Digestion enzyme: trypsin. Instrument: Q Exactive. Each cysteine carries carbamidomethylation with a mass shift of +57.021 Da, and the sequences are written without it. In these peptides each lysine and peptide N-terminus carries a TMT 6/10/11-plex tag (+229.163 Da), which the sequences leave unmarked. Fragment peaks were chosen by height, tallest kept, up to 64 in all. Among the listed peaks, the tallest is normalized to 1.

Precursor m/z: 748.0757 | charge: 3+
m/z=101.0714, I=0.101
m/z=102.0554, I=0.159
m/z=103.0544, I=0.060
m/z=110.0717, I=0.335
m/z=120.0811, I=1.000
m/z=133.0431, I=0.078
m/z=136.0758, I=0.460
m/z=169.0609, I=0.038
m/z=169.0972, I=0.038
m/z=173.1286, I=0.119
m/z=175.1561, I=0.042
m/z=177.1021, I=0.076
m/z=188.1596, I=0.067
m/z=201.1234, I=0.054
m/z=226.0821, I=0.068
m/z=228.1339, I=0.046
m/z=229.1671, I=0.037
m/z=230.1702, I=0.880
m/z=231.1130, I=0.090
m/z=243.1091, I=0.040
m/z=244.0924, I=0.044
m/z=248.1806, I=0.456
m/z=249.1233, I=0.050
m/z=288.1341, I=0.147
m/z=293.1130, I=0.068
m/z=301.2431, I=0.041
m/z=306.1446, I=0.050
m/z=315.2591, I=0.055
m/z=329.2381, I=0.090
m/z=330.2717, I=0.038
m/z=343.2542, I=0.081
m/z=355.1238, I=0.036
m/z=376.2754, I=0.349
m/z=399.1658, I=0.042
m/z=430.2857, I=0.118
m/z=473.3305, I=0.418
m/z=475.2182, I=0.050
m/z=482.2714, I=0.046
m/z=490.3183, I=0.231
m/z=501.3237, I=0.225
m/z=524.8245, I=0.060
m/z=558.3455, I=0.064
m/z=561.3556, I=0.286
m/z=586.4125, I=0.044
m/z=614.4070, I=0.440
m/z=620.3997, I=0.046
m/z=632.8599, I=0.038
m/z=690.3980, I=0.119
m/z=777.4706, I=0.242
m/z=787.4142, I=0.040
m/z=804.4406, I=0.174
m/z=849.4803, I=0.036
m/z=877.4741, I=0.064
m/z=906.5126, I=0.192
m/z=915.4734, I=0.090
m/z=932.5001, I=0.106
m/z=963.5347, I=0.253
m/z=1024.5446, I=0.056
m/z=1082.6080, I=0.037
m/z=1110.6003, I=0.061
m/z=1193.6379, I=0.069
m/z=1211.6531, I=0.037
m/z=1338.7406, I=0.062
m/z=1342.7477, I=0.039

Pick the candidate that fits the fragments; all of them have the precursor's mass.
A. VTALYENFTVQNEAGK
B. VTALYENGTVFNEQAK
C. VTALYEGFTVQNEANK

(C)

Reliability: 99%
Peak assignments: 101.0714 imm(Q), 102.0554 imm(E), 120.0811 imm(F), 136.0758 imm(Y), 173.1286 int(TV-CO), 201.1234 int(TV), 226.0821 int(NE-H2O), 228.1339 int(VQ), 230.1702 tag ion, 231.1130 int(FT-H2O), 243.1091 int(QN), 244.0924 int(NE), 249.1233 int(FT), 288.1341 int(GFT-H2O), 293.1130 int(YE), 301.2431 a1, 306.1446 int(GFT), 329.2381 b1, 376.2754 y1, 430.2857 b2, 473.3305 a3, 490.3183 y2, 501.3237 b3, 561.3556 y3, 586.4125 a4, 614.4070 b4, 690.3980 y4, 777.4706 b5, 787.4142 y5-NH3, 804.4406 y5, 906.5126 b6, 915.4734 y6-NH3, 932.5001 y6, 963.5347 b7, 1082.6080 a8, 1110.6003 b8, 1193.6379 b9-H2O, 1211.6531 b9